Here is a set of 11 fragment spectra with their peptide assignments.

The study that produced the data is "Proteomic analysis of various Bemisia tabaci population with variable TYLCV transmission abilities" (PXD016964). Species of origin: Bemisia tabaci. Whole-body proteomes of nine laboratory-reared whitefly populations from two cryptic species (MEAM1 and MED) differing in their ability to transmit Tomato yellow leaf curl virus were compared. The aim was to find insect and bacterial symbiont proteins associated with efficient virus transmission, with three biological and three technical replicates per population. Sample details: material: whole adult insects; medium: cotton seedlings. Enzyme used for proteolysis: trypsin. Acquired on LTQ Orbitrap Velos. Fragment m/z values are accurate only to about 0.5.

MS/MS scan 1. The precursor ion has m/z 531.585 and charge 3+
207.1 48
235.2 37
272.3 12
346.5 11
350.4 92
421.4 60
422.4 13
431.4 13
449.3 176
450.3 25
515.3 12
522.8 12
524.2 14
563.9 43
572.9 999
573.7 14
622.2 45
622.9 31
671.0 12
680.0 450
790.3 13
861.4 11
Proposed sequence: SFDVPPPPMEPDHK [90%]
Bond coverage: 3 of 13
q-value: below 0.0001
Assigned peaks: 572.9 [y10++] | 622.2 [y11++] | 680.0 [y12++] | 235.2 [b2] | 449.3 [b4] | 563.9 [y10-H2O++] | 207.1 [a2] | 421.4 [a4] | 450.3 [b4 M+1]

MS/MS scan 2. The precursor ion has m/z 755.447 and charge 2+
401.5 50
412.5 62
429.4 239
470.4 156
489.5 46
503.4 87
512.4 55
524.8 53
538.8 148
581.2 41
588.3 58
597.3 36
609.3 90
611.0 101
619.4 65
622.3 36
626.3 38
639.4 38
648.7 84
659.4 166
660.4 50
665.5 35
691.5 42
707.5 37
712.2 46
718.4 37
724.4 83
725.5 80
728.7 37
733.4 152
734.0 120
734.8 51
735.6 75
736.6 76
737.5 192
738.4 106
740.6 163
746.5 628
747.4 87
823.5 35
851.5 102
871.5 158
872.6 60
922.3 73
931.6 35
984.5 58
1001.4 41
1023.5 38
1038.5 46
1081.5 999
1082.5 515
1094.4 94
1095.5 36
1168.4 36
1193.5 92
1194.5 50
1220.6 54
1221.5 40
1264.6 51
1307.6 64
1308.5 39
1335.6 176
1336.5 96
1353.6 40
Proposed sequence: SGQRPILVATAVAAR [99%]
Bond coverage: 11 of 14
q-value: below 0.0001
Assigned peaks: 588.3 [y6] | 659.4 [y7] | 871.5 [y9] | 984.5 [y10] | 1081.5 [y11] | 619.4 [y12++] | 429.4 [b4] | 639.4 [b6] | 851.5 [b8] | 922.3 [b9] | 1023.5 [b10] | 1094.4 [b11] | 1193.5 [b12] | 1264.6 [b13] | 1335.6 [b14] | 1220.6 [y12-NH3] | 622.3 [b6-NH3] | 724.4 [a7] | 823.5 [a8] | 746.5 [precursor-H2O++] | 660.4 [y7 M+1] | 872.6 [y9 M+1] | 1082.5 [y11 M+1] | 1095.5 [b11 M+1] | 1194.5 [b12 M+1] | 1221.5 [y12-NH3 M+1] | 1336.5 [b14 M+1]

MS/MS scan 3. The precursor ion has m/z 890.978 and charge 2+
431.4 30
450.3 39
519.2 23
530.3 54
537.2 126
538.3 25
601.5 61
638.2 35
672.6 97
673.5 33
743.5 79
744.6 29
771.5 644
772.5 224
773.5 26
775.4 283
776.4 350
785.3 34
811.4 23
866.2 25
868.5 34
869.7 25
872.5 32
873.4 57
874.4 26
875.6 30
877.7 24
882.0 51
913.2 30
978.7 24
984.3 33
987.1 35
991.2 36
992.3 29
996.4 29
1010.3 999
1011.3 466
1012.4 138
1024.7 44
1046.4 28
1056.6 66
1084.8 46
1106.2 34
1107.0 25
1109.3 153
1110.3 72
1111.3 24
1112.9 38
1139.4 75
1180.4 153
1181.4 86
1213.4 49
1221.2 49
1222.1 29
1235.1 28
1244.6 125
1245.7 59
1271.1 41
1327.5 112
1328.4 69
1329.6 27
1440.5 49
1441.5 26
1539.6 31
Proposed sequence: KIVLFAVPGAFTPGC(mmts)SK [99%]
Bond coverage: 10 of 16
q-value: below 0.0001
Assigned peaks: 537.2 [y5] | 638.2 [y6] | 785.3 [y7] | 913.2 [y9] | 1010.3 [y10] | 1109.3 [y11] | 1180.4 [y12] | 1327.5 [y13] | 1440.5 [y14] | 1539.6 [y15] | 771.5 [b7] | 868.5 [b8] | 996.4 [b10] | 1244.6 [b12] | 882.0 [precursor-H2O++] | 538.3 [y5 M+1] | 772.5 [b7 M+1] | 1011.3 [y10 M+1] | 1110.3 [y11 M+1] | 1181.4 [y12 M+1] | 1245.7 [b12 M+1] | 1328.4 [y13 M+1] | 1441.5 [y14 M+1]

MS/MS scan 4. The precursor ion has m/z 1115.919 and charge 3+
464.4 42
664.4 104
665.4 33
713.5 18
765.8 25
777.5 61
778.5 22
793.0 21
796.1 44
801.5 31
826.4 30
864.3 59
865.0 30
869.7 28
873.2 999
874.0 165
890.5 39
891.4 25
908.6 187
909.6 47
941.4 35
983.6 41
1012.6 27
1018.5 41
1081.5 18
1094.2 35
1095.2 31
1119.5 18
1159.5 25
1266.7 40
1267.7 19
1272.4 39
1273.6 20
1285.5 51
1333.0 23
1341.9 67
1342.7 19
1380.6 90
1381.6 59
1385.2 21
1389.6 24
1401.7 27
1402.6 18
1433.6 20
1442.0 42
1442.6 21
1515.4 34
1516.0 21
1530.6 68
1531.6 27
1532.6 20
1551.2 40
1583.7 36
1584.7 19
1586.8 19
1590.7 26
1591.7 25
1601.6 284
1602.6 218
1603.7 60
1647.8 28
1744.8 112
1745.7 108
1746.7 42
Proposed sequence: LVNEKELDAM(ox)LEEAPGPINFTQLLSLFAAR [99%]
Bond coverage: 19 of 29
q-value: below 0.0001
Assigned peaks: 664.4 [y6] | 777.5 [y7] | 890.5 [y8] | 1018.5 [y9] | 1119.5 [y10] | 1266.7 [y11] | 1380.6 [y12] | 1590.7 [y14] | 1647.8 [y15] | 1744.8 [y16] | 873.2 [y16++] | 908.6 [y17++] | 1094.2 [y20++] | 826.4 [b7] | 941.4 [b8] | 1012.6 [b9] | 1159.5 [b10] | 1272.4 [b11] | 1401.7 [b12] | 1530.6 [b13] | 765.8 [b13++] | 1601.6 [b14] | 801.5 [b14++] | 983.6 [b18++] | 1385.2 [b25++] | 1515.4 [b27++] | 1583.7 [b14-H2O] | 665.4 [y6 M+1] | 778.5 [y7 M+1] | 891.4 [y8 M+1] | 1267.7 [y11 M+1] | 1402.6 [b12 M+1] | 1531.6 [b13 M+1] | 1584.7 [b14-H2O M+1] | 1591.7 [y14 M+1] | 1602.6 [b14 M+1] | 1745.7 [y16 M+1]

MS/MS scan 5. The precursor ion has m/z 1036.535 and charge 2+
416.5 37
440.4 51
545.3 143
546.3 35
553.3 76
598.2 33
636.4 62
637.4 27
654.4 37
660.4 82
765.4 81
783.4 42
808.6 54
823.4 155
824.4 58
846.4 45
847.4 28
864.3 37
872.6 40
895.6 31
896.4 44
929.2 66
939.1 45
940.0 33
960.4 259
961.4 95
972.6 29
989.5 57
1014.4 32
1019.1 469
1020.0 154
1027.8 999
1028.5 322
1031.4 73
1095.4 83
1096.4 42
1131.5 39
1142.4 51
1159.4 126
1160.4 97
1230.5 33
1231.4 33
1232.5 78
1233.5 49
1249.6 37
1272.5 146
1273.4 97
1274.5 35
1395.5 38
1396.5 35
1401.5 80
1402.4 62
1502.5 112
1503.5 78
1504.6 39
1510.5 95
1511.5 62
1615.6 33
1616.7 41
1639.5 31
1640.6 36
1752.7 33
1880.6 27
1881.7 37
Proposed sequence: QSLQLTELQAHYDEIQR [90%]
Bond coverage: 12 of 16
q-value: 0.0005
Assigned peaks: 545.3 [y4] | 660.4 [y5] | 823.4 [y6] | 960.4 [y7] | 1031.4 [y8] | 1159.4 [y9] | 1272.5 [y10] | 1401.5 [y11] | 1502.5 [y12] | 1615.6 [y13] | 872.6 [y14++] | 972.6 [y16++] | 1249.6 [b11] | 1014.4 [y8-NH3] | 1142.4 [y9-NH3] | 553.3 [b5-NH3] | 654.4 [b6-NH3] | 783.4 [b7-NH3] | 895.6 [b8-H2O] | 896.4 [b8-NH3] | 1095.4 [b10-NH3] | 1232.5 [b11-NH3] | 1395.5 [b12-NH3] | 1510.5 [b13-NH3] | 1639.5 [b14-NH3] | 1752.7 [b15-NH3] | 1027.8 [precursor-H2O++] | 1028.5 [precursor-NH3++] | 546.3 [y4 M+1] | 824.4 [y6 M+1] | 961.4 [y7 M+1] | 1096.4 [b10-NH3 M+1] | 1160.4 [y9 M+1] | 1233.5 [b11-NH3 M+1] | 1273.4 [y10 M+1] | 1396.5 [b12-NH3 M+1] | 1402.4 [y11 M+1] | 1503.5 [y12 M+1] | 1511.5 [b13-NH3 M+1] | 1616.7 [y13 M+1] | 1640.6 [b14-NH3 M+1]

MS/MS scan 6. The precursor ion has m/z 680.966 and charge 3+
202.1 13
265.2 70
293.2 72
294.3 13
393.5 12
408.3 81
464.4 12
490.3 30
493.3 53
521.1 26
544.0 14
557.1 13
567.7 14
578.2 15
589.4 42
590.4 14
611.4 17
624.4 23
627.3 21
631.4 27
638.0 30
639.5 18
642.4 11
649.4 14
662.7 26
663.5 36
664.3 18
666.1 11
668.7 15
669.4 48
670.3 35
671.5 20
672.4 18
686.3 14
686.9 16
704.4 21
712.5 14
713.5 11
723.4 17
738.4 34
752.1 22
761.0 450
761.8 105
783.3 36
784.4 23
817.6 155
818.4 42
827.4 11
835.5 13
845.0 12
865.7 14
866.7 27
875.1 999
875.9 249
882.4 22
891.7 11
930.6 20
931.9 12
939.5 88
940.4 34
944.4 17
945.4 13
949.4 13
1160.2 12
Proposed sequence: YEDIC(mmts)PSTHNMDVPFVK [99%]
Bond coverage: 7 of 16
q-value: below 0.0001
Assigned peaks: 490.3 [y4] | 589.4 [y5] | 704.4 [y6] | 638.0 [y11++] | 761.0 [y13++] | 817.6 [y14++] | 875.1 [y15++] | 293.2 [b2] | 408.3 [b3] | 521.1 [b4] | 669.4 [b11++] | 930.6 [y16-H2O++] | 265.2 [a2] | 493.3 [a4] | 590.4 [y5 M+1]

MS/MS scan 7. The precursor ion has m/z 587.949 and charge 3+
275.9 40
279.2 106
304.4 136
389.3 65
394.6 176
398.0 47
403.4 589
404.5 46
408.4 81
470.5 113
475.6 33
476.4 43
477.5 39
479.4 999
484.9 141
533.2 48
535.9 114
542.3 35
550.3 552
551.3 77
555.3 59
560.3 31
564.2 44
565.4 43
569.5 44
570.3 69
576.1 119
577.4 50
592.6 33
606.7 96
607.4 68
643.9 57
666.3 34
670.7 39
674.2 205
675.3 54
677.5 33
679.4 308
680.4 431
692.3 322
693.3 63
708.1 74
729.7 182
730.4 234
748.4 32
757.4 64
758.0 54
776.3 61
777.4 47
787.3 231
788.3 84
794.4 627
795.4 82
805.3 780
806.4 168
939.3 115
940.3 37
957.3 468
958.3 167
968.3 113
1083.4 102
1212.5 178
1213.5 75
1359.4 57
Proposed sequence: TFVQDTIYDEFVER [99%]
Bond coverage: 10 of 13
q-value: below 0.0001
Assigned peaks: 304.4 [y2] | 550.3 [y4] | 275.9 [y4++] | 679.4 [y5] | 957.3 [y7] | 479.4 [y7++] | 535.9 [y8++] | 643.9 [y10++] | 708.1 [y11++] | 757.4 [y12++] | 692.3 [b6] | 805.3 [b7] | 968.3 [b8] | 484.9 [b8++] | 1083.4 [b9] | 542.3 [b9++] | 1212.5 [b10] | 606.7 [b10++] | 1359.4 [b11] | 680.4 [b11++] | 729.7 [b12++] | 776.3 [y6-H2O] | 939.3 [y7-H2O] | 470.5 [y7-H2O++] | 748.4 [y12-H2O++] | 674.2 [b6-H2O] | 787.3 [b7-H2O] | 403.4 [b7++ or y3] | 794.4 [y6 or b13++] | 551.3 [y4 M+1] | 693.3 [b6 M+1] | 788.3 [b7-H2O M+1] | 806.4 [b7 M+1] | 940.3 [y7-H2O M+1] | 958.3 [y7 M+1] | 1213.5 [b10 M+1]

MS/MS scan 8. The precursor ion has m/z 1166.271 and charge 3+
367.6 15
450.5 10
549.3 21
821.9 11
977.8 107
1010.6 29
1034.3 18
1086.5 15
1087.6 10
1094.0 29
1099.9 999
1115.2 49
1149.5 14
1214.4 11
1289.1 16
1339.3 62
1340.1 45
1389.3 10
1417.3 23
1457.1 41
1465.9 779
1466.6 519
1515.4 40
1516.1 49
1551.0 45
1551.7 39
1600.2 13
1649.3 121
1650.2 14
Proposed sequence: TVPVAVPGVTFLSGGQSEEEASVHLDAINKYPGK [90%]
Bond coverage: 7 of 33
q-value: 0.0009
Assigned peaks: 1115.2 [y21++] | 1339.3 [y25++] | 1417.3 [y27++] | 1465.9 [y28++] | 977.8 [y28+++] | 1515.4 [y29++] | 1010.6 [y29+++] | 1551.0 [y30++] | 1649.3 [y32++] | 1099.9 [y32+++] | 549.3 [b6-H2O]

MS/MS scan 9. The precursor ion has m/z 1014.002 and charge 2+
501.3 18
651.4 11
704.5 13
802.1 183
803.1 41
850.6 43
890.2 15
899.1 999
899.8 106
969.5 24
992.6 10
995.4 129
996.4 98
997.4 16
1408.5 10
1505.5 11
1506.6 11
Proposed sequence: ETPPPPPPSEGPELTPEQK [90%]
Bond coverage: 4 of 18
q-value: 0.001
Assigned peaks: 501.3 [y4] | 802.1 [y15++] | 850.6 [y16++] | 899.1 [y17++]

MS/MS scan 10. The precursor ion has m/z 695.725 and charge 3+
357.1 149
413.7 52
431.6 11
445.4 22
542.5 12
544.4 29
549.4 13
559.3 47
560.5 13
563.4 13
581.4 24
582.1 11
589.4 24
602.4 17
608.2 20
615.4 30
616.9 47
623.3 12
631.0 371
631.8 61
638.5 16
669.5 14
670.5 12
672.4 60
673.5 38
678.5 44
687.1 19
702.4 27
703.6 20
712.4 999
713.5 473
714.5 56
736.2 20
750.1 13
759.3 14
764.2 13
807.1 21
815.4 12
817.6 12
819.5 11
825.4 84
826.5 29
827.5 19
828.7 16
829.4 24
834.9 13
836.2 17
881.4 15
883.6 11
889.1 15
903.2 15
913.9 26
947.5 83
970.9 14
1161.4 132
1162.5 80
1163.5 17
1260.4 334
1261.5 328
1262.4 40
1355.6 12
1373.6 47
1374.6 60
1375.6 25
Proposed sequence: LGALGFLSTGDEVIPANLGLK [90%]
Bond coverage: 7 of 20
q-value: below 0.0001
Assigned peaks: 544.4 [y5] | 615.4 [y6] | 712.4 [y7] | 357.1 [y7++] | 825.4 [y8] | 559.3 [b6] | 672.4 [b7] | 1161.4 [b12] | 581.4 [b12++] | 1260.4 [b13] | 631.0 [b13++] | 1373.6 [b14] | 736.2 [b15++] | 678.5 [b14-H2O++] | 560.5 [b6 M+1] | 713.5 [y7 M+1] | 826.5 [y8 M+1] | 1162.5 [b12 M+1] | 1261.5 [b13 M+1]

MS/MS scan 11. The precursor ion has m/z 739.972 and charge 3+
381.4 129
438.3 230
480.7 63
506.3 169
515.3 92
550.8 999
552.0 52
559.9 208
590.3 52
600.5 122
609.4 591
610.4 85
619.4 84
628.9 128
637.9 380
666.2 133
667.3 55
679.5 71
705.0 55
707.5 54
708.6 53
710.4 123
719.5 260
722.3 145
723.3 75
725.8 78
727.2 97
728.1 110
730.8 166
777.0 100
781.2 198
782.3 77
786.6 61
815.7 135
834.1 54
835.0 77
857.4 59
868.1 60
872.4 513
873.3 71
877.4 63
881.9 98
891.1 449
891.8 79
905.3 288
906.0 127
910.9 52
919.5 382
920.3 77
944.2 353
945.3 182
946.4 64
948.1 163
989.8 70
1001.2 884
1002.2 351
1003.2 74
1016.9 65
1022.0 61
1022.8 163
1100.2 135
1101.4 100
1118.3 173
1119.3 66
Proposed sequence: REEEEEASSAVGYDDIGGC(mmts)R [99%]
Bond coverage: 10 of 19
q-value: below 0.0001
Assigned peaks: 666.2 [y6] | 781.2 [y7] | 944.2 [y8] | 1001.2 [y9] | 1100.2 [y10] | 480.7 [b8++] | 1118.3 [b10] | 559.9 [b10++] | 609.4 [b11++] | 637.9 [b12++] | 719.5 [b13++] | 777.0 [b14++] | 834.1 [b15++] | 891.1 [b16++] | 919.5 [b17++] | 948.1 [b18++] | 881.9 [b16-H2O++] | 667.3 [y6 M+1] | 782.3 [y7 M+1] | 945.3 [y8 M+1] | 1002.2 [y9 M+1] | 1101.4 [y10 M+1] | 1119.3 [b10 M+1]